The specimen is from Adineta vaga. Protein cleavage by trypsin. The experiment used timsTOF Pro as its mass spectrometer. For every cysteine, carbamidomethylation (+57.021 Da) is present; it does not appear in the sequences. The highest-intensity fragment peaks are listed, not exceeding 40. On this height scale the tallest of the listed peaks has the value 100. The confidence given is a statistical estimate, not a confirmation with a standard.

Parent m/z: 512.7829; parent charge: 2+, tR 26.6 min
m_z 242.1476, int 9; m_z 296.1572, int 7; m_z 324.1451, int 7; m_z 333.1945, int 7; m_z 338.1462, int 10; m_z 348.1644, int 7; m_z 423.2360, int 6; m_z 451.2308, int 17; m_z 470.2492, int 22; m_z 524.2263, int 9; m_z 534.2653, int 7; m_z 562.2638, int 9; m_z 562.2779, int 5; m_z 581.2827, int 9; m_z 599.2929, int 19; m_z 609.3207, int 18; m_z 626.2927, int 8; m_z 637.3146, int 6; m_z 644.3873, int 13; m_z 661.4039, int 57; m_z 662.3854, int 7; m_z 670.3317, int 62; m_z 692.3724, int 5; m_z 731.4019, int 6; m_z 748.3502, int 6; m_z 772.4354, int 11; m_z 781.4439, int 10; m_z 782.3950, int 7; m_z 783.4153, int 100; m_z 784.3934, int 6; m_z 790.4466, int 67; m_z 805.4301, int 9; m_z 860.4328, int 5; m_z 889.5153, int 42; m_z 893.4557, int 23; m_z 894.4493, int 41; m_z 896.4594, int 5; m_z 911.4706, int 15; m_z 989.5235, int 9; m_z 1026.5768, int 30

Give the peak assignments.
- 333.1945: y2 +WK
- 470.2492: y3 +H
- 599.2929: y4 +E
- 670.3317: y5 +A
- 783.4153: y6 +I
- 911.4706: y7 +Q
- 242.1476: b2 +LQ
- 692.3724: b6
- 581.2827: y4-H2O
- 893.4557: y7-H2O
- 894.4493: y7-NH3
- 860.4328: b7-H2O
- 324.1451: int(HW)
- 338.1462: int(AEH)
- 451.2308: int(IAEH)
- 524.2263: int(AEHW)

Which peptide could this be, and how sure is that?
LQIAEHWK
Est. probability: 0.99
Alternative assignments: none found

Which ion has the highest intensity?
The peak at m/z 783.4153 is y6: the last 6 residues (IAEHWK), charge 1+.

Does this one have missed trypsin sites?
None present.

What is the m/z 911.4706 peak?
m/z 911.4706, ion y7, the last 7 residues (QIAEHWK), charge 1+.